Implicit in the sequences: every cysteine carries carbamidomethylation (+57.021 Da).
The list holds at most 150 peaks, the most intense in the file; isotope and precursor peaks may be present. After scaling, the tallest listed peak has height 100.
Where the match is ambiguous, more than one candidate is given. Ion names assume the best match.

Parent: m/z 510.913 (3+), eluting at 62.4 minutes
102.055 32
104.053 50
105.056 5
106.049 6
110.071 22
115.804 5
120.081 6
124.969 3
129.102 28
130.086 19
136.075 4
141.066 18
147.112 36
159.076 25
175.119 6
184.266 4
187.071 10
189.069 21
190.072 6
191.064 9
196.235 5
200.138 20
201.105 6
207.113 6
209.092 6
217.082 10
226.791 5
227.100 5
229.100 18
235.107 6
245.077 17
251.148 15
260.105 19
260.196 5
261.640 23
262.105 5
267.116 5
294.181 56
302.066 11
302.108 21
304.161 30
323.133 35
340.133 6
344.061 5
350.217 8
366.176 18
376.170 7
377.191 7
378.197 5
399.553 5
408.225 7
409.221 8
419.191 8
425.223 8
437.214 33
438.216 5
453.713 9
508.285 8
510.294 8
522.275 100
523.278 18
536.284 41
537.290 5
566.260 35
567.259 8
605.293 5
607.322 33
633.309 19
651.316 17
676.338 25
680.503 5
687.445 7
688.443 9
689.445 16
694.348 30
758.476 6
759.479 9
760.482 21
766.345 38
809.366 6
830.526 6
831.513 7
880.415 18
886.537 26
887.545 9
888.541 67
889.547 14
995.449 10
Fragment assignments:
102.055: imm(E)
104.053: imm(M)
105.056: imm(M) M+1
110.071: imm(H)
120.081: imm(F)
129.102: y1-H2O+
130.086: y1-NH3+
147.112: y1+
159.076: a2+
187.071: b2+
201.105: internal PM-CO
217.082: internal DE-CO
229.100: internal PM
245.077: internal DE
251.148: internal IH
261.640: y4++
294.181: y2+
304.161: b6++
350.217: internal IHV
366.176: internal DIH
376.170: internal PMF
409.221: a4+
419.191: y7++
425.223: y3+
437.214: b4+
438.216: b4+ M+1
508.285: a5+
522.275: y4+
523.278: y4+ M+1
536.284: b5+
537.290: b5+ M+1
607.322: b6+
633.309: y5-H2O+
651.316: y5+
676.338: b7-H2O+
694.348: b7+
766.345: y6+
880.415: b9+
995.449: y9+
Interpretation: ADIHVASADEPMFK
Conf.: 0.99
Lower-ranked matches: none
Modified residues: none | Monoisotopic mass: 1529.7184 Da | Matched intensity: 61% | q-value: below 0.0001 | Source protein: GMP synthase [glutamine-hydrolyzing] (guaA, A0A3S6QRI0) | Location: 113-126 | Species: Liquorilactobacillus hordei | Order not fixed by the main ion series: A1-D2, I3-H4

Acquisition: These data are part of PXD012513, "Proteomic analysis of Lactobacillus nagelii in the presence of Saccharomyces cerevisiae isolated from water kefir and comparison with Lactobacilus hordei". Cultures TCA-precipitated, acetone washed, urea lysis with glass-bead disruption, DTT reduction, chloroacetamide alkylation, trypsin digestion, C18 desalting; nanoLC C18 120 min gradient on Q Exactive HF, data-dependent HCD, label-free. The sample: organism: Liquorilactobacillus hordei; strain: TMW 1.1822; material: whole culture cells; treatment: none (single culture); time: 10 hour; medium: water kefir medium. The protein sample was treated with trypsin for digestion. Mass spectrometer Q Exactive HF, fragmentation HCD.